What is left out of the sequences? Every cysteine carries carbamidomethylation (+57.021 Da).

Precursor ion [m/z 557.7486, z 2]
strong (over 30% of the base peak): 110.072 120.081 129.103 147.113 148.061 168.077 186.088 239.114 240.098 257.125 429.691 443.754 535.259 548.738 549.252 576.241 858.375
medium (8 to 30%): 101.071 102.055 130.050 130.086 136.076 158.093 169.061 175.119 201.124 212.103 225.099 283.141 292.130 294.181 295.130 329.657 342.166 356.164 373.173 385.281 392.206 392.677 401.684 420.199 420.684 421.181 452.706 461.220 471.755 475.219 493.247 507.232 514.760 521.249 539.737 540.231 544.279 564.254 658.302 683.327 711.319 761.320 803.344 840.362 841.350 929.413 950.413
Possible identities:
1. QGAPGQHSGFE | confident, 99%
Molecular formula: C47H67N15O17; Precursor error: -1.2 ppm; Explained intensity: 64%; Neutral mass: 1113.483 Da; Order not shown by the fragments: Q1-G2, G5-Q6, H7-G9
Peak annotations:
858.375  y8+
429.691  y8++
257.125  b3+
240.098  b3-NH3+
186.088  b2+
120.081  F immonium
148.061  y1+
110.072  H immonium
576.241  y5+
168.077  b2-H2O+
239.114  b3-H2O+
761.320  y7+
101.071  a1+
295.130  y2+
102.055  E immonium
169.061  b2-NH3+
803.344  b9-NH3+
420.199  internal PGQH
401.684  b9-H2O++
521.249  b6-H2O+
420.684  y8-H2O++
283.141  internal PGQ
564.254  internal PGQHSG
840.362  y8-H2O+
373.173  b8-H2O++
130.050  y1-H2O+
950.413  b10-NH3+
658.302  b7-H2O+
507.232  internal PGQHS
329.657  b7-H2O++
225.099  internal HS
841.350  y8-NH3+
421.181  y8-NH3++
475.219  b10-H2O++
158.093  a2+
929.413  y9+
292.130  internal SGF

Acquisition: Sampled organism(s): Homo sapiens. Recorded for this sample: method: Q Exactive, LC-MS/MS. These are HCD spectra.